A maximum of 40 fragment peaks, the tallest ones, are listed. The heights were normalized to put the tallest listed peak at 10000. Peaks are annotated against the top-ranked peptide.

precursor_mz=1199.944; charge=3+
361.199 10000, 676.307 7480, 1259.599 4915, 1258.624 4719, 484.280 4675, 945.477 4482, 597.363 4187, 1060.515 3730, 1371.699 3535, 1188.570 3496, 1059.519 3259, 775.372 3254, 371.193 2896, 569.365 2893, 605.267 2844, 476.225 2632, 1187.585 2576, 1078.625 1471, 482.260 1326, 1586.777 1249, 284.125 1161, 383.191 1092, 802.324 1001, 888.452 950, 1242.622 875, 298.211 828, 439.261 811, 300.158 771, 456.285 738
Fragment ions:
y_2: 361.199
y_3: 476.225
y_4: 605.267
y_5: 676.307
y_6: 775.372
y_7: 888.452
y_8: 945.477
y_9: 1059.519
y_10: 1187.585
y_11: 1258.624
y_12: 1371.699
b_3: 298.211
b_5: 484.280
b_6: 597.363
b_11: 1078.625
a_5: 456.285
a_6: 569.365
int PAD: 284.125
int LEG: 300.158
int PADV: 383.191
int PADVV: 482.260
y_9 M+1: 1060.515
Leading candidate: AILEGLPADVVTFNQETDVDVLAQNGLVAEDWR
How sure: probable, 90%
Monoisotopic mass: 3596.7999 Da; Matched intensity: 82%; Bonds covered: 15 of 32; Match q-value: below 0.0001; Protein's organism: Paracoccus denitrificans; Residues whose order the peaks leave open: A1-L3, E4-G5, P7-V11, T12-V21, W32-R33

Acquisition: Organism of origin: Paracoccus denitrificans PD1222. Sample conditions: strain: PD1222; material: cells; time: mid-exponential phase; extract: SDS lysate, tryptic peptides (SP3). Enzyme: trypsin. MS used: Q Exactive.